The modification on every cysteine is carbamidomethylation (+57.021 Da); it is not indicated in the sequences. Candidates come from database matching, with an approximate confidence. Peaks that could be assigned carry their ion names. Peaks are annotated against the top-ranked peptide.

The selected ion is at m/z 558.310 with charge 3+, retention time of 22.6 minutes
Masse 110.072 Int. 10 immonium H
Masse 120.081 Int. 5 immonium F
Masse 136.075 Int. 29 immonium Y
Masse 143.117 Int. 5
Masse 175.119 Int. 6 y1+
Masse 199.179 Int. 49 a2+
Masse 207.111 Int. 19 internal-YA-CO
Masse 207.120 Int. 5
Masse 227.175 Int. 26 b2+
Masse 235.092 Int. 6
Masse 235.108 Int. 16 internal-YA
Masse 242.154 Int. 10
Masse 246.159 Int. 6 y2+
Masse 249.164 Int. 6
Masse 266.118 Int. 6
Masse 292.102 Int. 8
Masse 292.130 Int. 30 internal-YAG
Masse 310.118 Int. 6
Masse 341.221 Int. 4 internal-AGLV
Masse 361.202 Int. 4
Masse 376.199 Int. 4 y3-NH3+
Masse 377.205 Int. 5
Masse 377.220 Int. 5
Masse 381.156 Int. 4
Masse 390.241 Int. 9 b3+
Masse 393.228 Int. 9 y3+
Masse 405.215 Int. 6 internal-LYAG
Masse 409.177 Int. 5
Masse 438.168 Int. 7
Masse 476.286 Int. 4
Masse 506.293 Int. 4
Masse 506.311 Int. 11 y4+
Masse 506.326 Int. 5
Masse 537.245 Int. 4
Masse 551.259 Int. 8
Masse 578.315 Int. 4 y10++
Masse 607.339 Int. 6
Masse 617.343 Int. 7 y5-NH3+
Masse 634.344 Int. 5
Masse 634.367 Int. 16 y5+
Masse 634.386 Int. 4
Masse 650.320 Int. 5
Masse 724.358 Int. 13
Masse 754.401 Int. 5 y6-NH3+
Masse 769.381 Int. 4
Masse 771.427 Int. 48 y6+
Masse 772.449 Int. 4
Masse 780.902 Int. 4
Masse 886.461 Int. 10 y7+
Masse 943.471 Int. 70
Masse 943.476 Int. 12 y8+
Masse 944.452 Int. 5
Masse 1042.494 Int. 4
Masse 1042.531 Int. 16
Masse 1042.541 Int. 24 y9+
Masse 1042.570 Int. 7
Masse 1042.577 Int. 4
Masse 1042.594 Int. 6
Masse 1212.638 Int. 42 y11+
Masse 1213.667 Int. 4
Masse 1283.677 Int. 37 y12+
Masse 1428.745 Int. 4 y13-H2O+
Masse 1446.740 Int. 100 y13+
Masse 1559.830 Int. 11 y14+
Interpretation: LLYAGLVGDHQLFAR
ID confidence: secure, 99%
Not ruled out: none
Formula: C78H121N21O20; Monoisotopic mass: 1671.9097 Da; Cleavages seen: 14 of 14; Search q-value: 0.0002; Neutral mass: 1671.908 Da

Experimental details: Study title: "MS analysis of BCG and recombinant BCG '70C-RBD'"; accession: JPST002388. Conditions of this sample: organism: Mycobacterium bovis BCG; medium: Sauton medium; extract: SDS-PAGE gel band, in-gel trypsin digest. Proteolysis was carried out with trypsin. Source instrument: TripleTOF 5600.